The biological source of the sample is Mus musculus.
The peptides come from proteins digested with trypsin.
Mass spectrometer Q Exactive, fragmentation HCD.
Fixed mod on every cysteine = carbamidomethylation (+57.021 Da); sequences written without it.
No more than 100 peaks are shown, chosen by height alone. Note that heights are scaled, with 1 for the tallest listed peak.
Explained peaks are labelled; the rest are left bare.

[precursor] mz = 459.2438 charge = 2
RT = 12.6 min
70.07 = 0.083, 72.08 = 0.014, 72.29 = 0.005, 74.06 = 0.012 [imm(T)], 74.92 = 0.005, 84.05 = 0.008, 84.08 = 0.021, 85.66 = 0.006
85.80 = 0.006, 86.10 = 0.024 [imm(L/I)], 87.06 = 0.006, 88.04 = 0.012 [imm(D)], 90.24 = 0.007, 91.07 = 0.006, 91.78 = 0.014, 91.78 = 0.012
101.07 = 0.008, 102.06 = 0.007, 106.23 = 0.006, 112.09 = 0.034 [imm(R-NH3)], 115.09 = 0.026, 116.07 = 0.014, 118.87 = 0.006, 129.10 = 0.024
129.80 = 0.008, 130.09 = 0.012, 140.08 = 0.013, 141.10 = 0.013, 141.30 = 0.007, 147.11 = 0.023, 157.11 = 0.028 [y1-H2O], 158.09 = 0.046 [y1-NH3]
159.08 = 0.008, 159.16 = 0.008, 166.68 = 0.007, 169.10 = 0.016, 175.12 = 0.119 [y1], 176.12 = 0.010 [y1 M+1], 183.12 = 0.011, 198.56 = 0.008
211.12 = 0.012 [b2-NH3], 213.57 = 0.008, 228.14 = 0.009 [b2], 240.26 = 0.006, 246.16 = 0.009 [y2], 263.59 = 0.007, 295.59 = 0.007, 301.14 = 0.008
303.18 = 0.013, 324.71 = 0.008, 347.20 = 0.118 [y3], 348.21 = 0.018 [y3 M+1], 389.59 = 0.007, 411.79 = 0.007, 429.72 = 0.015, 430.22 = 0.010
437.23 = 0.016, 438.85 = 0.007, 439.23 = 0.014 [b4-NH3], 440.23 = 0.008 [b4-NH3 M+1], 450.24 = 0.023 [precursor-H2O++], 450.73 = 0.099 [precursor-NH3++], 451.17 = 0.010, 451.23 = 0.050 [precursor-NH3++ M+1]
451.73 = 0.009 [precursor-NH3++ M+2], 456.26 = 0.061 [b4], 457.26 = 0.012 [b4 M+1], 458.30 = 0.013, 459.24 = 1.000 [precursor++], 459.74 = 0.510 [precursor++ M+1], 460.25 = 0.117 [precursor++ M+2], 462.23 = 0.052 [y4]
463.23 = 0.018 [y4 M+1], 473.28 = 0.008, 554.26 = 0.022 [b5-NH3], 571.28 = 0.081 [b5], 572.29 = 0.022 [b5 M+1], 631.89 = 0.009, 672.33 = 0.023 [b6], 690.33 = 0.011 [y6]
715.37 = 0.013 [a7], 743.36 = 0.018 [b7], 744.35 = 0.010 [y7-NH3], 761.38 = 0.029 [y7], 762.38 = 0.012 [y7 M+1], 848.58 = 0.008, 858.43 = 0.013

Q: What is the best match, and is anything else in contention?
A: RALDDTAR (firm)

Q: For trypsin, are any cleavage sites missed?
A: 1, located after R1.

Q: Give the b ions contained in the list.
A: b2, b4, b5, b6 and b7.

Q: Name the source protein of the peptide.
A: Lamin-B1 (Lmnb1, P14733), residues 92 to 99.